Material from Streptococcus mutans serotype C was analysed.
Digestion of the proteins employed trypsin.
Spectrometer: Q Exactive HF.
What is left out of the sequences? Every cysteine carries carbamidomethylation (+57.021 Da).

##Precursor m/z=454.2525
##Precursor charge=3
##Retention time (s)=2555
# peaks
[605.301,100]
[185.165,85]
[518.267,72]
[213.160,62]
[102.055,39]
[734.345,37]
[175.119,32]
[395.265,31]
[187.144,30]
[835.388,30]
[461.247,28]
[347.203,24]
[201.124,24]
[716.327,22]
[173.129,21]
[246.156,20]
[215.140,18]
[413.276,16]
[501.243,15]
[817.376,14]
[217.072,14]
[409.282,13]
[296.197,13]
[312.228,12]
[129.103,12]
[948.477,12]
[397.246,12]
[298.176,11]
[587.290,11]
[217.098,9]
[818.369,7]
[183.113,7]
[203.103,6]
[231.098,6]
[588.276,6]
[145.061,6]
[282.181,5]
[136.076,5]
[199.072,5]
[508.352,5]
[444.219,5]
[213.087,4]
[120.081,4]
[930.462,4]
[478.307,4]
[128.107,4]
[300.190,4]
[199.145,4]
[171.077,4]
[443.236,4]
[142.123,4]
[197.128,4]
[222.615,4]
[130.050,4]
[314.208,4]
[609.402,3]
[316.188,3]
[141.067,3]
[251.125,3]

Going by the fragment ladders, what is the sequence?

Precursor m/z 454.2525, charge 3+, neutral mass 1359.736 Da.

With water plus a proton (19.018) as the starting point, the y ladder from the C-terminus reads:
y1 175.119: +156.101 = R
y2 246.156: +71.037 = A
y3 347.203: +101.047 = T
y4 461.247: +114.044 = N
y5 518.267: +57.020 = G
y6 605.301: +87.034 = S
y7 734.345: +129.044 = E
y8 835.388: +101.043 = T
y9 948.477: +113.089 = L/I
Last y ion to MH+: 412.27 = an unread stretch

From a start of one proton (1.007), the b ions read from the N-terminal end:
b2 213.160: +212.153 = a gap that could be L/I + V
b3 312.228: +99.068 = V
b4 413.276: +101.048 = T

Combined: {212.153}VTLTESGNTAR. These steps give only the mass of each gap. L stands for leucine or isoleucine, which have the same mass.

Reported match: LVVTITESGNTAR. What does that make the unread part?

Gap 212.153 -> LV (212.152)
Its calculated mass is 1359.736 Da, and the precursor gives 1359.736.

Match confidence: very strong
Annotation:
mz,ion
102.055,imm. E
145.061,int. SG
173.129,int. VT-CO
175.119,y1
183.113,int. VT-H2O
185.165,a2
187.144,int. TI-CO
197.128,int. TI-H2O
199.145,int. VV
201.124,int. VT
203.103,int. TE-CO
213.087,int. TE-H2O
213.160,b2
215.140,int. TI
222.615,y4-NH3^2
231.098,int. TE
246.156,y2
251.125,y5-NH3^2
282.181,int. VVT-H2O
296.197,int. VTI-H2O
298.176,int. TIT-H2O
300.190,int. VVT
312.228,b3
314.208,int. VTI
316.188,int. TIT
347.203,y3
395.265,b4-H2O
413.276,b4
443.236,y4-H2O
444.219,y4-NH3
461.247,y4
501.243,y5-NH3
508.352,b5-H2O
518.267,y5
587.290,y6-H2O
588.276,y6-NH3
605.301,y6
609.402,b6-H2O
716.327,y7-H2O
734.345,y7
817.376,y8-H2O
818.369,y8-NH3
835.388,y8
930.462,y9-H2O
948.477,y9